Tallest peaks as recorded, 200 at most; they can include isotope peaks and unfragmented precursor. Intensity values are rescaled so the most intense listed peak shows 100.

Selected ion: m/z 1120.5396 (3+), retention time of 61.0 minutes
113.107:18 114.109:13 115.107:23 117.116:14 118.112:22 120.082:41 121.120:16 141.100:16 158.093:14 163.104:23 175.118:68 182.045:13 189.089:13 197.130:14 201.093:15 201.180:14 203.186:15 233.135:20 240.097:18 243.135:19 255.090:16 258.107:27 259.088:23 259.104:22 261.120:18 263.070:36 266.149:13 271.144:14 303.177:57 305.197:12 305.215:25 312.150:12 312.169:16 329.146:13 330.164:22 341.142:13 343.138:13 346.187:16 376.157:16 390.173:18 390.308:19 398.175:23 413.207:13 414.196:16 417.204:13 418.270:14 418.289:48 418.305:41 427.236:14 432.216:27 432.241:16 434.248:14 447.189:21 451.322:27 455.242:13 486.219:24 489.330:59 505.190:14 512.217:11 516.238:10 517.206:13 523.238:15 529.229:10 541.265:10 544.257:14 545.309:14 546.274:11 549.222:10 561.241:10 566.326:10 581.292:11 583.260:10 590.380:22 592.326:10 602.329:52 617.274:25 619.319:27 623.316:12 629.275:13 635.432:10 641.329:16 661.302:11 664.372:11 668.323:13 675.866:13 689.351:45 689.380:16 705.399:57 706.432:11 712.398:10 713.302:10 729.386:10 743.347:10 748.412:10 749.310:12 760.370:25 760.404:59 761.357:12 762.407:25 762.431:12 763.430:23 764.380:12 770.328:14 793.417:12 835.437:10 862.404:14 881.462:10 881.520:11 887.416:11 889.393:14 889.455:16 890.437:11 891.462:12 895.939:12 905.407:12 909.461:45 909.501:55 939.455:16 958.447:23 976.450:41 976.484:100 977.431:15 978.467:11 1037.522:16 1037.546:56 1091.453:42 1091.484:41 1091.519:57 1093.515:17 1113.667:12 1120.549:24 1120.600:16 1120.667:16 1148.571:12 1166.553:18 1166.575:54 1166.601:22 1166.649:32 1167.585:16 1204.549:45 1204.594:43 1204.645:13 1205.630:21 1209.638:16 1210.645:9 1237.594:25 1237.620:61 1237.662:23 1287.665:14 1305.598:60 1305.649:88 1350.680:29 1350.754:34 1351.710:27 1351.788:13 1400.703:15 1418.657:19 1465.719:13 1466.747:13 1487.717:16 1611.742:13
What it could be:
1. [iTRAQ8plex]-LATDGFQEAIDM[Oxidation]LESLTLDSEASGLEQR | firm, 99%
Mods: an iTRAQ 8-plex tag on the N-terminus and oxidation on M12
Formula: C135[13C]7H231N36[15N]O54S
Monoisotopic mass: 3358.6393 Da
Mass error: -12.6 ppm
Explained intensity: 42%
Backbone bonds with an ion: 22 of 27
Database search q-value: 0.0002
Protein match: RING-type domain-containing protein (Ahy_A10g047055, A0A445B1E6)
Position in protein: 317-344
Protein's organism: Arachis hypogaea
Annotation:
976.484: y9
1305.649: y12
175.118: y1
1237.620: b9
760.404: y7
489.330: b2
303.177: y2
705.399: b4
1037.546: b7
909.501: b6
602.329: y5
418.289: b1
689.351: y6
1204.594: y11
1091.484: y10
263.070: int DM[Oxidation]
432.216: y3
258.107: int QE
305.215: intact tag
1120.549: parent^3+
958.447: y9-H2O
115.107: tag reporter
118.112: tag reporter
330.164: int LES
1166.601: b8
590.380: b3
447.189: int AIDM[Oxidation]
243.135: int LE
390.308: a1
240.097: int QE-H2O
113.107: tag reporter
1209.638: a9
1487.717: y14-H2O
121.120: tag reporter
889.455: y8
939.455: y17-NH3^2+
1400.703: y13-H2O
117.116: tag reporter
158.093: y1-NH3
545.309: y4
114.109: tag reporter
329.146: int QEA
1465.719: b11
762.431: b5
1148.571: b8-H2O
1210.645: a9 isotope

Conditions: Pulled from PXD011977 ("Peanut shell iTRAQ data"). The sample was taken from Arachis hypogaea. Protease used: trypsin. Mass spectrometer used: TripleTOF 5600.